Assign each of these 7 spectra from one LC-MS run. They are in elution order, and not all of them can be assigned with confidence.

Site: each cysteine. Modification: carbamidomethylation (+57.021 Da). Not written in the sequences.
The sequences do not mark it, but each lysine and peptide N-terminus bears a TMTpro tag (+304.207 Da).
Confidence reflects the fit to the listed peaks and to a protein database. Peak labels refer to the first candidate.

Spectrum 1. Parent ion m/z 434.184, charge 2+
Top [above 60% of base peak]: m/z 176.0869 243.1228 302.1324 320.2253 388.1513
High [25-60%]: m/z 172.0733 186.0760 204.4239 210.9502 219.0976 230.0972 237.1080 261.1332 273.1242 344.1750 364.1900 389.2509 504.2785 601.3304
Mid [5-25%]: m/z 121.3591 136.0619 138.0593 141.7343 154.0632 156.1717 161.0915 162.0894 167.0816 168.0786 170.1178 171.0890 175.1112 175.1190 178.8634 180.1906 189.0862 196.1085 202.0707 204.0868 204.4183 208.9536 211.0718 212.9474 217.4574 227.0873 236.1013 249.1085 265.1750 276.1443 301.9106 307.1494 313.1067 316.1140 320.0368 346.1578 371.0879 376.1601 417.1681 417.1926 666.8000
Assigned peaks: nothing assigned
Proposed sequence: unassigned

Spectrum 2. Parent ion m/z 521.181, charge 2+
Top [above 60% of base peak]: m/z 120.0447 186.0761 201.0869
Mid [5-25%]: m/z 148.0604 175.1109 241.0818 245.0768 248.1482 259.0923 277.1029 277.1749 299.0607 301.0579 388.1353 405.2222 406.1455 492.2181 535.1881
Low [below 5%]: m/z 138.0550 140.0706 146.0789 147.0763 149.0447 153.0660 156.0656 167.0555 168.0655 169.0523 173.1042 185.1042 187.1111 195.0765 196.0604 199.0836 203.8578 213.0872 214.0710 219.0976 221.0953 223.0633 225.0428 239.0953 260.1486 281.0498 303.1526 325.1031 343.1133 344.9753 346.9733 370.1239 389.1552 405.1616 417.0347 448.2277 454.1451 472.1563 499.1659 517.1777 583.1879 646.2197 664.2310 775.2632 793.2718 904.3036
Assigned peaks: nothing assigned
Proposed sequence: not identified

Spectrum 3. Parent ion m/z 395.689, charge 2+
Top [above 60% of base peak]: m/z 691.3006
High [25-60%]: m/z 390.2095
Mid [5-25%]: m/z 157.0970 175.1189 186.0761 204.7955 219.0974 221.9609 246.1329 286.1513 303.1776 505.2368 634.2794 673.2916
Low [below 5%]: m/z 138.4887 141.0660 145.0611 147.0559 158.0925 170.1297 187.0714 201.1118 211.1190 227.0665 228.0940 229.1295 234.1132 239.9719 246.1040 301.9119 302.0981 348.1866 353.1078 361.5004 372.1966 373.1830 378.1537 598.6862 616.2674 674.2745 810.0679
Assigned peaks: nothing assigned
Proposed sequence: unidentified

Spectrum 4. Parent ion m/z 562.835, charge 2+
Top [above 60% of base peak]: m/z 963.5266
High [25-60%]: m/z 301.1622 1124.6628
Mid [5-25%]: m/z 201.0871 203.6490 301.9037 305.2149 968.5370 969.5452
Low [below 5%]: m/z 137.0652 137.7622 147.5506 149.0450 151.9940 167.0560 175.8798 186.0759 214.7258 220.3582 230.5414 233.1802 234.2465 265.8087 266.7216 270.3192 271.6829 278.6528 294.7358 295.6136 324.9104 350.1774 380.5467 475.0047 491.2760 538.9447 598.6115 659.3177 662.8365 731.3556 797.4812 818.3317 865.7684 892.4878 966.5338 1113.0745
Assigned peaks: nothing assigned
Proposed sequence: not identified

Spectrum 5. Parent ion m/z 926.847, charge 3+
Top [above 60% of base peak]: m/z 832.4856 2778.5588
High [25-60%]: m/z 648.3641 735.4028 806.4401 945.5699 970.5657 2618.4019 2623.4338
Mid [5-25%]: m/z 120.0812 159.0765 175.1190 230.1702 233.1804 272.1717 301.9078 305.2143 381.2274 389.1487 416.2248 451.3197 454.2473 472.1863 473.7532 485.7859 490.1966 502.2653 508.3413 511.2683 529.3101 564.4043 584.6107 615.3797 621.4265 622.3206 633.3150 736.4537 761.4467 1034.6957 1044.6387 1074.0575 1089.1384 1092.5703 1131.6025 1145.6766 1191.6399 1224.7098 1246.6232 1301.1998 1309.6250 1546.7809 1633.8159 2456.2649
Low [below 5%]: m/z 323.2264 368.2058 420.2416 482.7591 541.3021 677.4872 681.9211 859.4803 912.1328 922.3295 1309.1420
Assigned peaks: nothing assigned
Proposed sequence: none found

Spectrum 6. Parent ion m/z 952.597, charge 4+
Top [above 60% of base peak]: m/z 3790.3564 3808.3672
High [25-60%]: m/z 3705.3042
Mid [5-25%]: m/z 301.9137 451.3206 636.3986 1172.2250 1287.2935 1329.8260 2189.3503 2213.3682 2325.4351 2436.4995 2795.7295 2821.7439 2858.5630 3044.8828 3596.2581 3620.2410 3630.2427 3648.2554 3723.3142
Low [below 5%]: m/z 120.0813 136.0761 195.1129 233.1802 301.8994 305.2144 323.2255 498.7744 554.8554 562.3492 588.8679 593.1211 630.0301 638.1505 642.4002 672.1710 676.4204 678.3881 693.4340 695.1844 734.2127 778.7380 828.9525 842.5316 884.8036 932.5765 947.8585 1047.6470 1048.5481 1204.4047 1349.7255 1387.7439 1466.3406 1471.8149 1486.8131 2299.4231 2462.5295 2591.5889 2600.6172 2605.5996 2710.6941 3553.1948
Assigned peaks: nothing assigned
Proposed sequence: unidentified

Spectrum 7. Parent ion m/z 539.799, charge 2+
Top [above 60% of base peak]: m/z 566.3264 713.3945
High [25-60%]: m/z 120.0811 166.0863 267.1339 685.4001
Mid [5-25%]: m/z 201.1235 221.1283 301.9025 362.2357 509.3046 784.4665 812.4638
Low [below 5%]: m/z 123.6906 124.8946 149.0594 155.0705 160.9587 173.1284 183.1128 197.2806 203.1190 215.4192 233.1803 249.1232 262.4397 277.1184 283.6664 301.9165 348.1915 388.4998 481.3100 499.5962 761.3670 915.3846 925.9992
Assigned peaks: nothing assigned
Proposed sequence: unidentified

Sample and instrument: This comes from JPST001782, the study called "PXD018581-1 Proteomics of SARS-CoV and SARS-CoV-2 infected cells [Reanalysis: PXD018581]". Sample details: organism: Homo sapiens; strain: H1299; material: cells. Peptides were produced with trypsin as the protease. Instrument of acquisition: Q Exactive HF-X.